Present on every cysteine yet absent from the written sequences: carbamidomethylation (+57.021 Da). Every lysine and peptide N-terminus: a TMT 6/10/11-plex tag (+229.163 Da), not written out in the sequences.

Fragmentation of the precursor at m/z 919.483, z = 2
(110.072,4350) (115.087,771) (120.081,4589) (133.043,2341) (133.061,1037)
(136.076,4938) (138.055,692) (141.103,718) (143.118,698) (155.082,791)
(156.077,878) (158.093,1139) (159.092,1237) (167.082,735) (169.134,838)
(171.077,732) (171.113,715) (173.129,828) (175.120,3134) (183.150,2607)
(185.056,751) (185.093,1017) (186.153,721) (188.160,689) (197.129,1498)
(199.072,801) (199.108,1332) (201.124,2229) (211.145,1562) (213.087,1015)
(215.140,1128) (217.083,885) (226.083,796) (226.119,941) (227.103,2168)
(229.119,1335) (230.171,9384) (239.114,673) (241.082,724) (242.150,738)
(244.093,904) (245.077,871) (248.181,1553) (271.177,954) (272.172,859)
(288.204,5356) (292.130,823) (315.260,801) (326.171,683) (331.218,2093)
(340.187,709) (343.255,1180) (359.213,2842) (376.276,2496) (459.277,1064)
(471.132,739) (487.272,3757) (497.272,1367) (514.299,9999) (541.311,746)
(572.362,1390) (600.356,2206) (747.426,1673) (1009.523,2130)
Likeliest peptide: EQLFFN[+0.9840]LSDPELR (almost certain, 99%)
Mods: deamidation on N6
Calculated monoisotopic mass: 1836.9461 Da
Bond coverage: 8 of 12
From protein: Neural cell adhesion molecule L1 (L1cam, P11627)
Residues: 963-975
Species: Mus musculus
Neutral mass: 1836.951 Da
Annotated peaks:
120.081  imm F
158.093  y1-NH3
175.120  y1
230.171  cleaved tag
271.177  y2-NH3
288.204  y2
331.218  a1
340.187  int. PEL
359.213  b1
459.277  a2
487.272  b2
497.272  y4-NH3
514.299  y4
572.362  a3
600.356  b3
747.426  b4
1009.523  b6

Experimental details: Origin (species): Mus musculus. Sample details: strain: C57BL/6J; material: pancreatic islets.